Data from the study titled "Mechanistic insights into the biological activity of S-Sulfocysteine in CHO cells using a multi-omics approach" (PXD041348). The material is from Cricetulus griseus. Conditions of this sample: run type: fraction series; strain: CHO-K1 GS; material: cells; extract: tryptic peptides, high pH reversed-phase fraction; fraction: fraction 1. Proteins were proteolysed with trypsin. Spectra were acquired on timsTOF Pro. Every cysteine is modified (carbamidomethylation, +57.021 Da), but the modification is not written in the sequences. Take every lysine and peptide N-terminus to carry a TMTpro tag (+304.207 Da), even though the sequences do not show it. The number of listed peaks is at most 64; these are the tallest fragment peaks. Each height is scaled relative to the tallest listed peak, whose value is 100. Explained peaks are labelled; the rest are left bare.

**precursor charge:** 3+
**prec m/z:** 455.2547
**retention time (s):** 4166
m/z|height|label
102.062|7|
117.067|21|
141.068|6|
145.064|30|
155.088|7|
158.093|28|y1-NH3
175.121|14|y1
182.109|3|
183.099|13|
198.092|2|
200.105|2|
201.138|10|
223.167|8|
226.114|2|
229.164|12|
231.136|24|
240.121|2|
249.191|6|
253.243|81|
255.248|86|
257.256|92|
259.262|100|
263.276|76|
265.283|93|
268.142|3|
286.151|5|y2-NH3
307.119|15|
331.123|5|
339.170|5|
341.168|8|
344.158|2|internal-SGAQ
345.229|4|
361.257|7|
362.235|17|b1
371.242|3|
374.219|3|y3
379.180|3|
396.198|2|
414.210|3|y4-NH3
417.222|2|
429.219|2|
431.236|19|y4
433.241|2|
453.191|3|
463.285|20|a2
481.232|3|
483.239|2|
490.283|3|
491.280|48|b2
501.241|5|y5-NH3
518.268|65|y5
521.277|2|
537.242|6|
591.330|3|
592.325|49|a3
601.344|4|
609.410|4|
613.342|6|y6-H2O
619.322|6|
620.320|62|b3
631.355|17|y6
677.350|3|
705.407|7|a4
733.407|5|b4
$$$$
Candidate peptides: {"GEEILSGAQR": "99%"}
Precursor error: -0.4 ppm
Intensity explained: 32%
Backbone bonds with an ion: 8 of 9